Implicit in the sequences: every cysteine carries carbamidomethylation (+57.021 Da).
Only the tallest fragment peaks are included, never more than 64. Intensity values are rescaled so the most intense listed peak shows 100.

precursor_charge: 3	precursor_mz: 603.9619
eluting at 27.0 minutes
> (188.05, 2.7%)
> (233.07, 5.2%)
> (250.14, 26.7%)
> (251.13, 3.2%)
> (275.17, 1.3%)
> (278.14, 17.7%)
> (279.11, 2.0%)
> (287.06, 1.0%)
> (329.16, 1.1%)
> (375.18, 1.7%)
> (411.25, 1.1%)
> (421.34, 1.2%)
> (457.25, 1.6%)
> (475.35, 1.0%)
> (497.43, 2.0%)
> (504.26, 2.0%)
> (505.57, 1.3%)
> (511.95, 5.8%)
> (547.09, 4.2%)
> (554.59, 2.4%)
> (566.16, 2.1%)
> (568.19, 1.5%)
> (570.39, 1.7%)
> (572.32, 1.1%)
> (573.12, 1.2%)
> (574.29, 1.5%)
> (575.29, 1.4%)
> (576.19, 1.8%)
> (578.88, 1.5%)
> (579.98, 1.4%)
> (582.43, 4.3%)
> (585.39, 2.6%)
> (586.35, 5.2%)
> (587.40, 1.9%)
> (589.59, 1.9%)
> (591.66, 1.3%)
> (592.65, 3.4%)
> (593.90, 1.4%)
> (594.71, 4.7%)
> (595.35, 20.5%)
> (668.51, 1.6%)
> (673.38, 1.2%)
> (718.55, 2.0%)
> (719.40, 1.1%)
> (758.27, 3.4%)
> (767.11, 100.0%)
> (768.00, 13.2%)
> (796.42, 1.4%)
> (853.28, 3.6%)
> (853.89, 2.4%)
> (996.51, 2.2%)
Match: NYPVNIALHTDHCQK
ID confidence: 90%
Modifications: only the fixed ones; Precursor error: +0.6 ppm; Matched intensity: 53%; Cleavages seen: 3 of 14
Fragment matches:
m/z 718.55: y12++
m/z 767.11: y13++
m/z 566.16: y14+++
m/z 278.14: b2
m/z 250.14: a2

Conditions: organism=Cutibacterium granulosum DSM 20700. Digestion was done with trypsin. Acquired on Orbitrap Fusion Lumos with CID. Fragment m/z values are accurate only to about 0.5.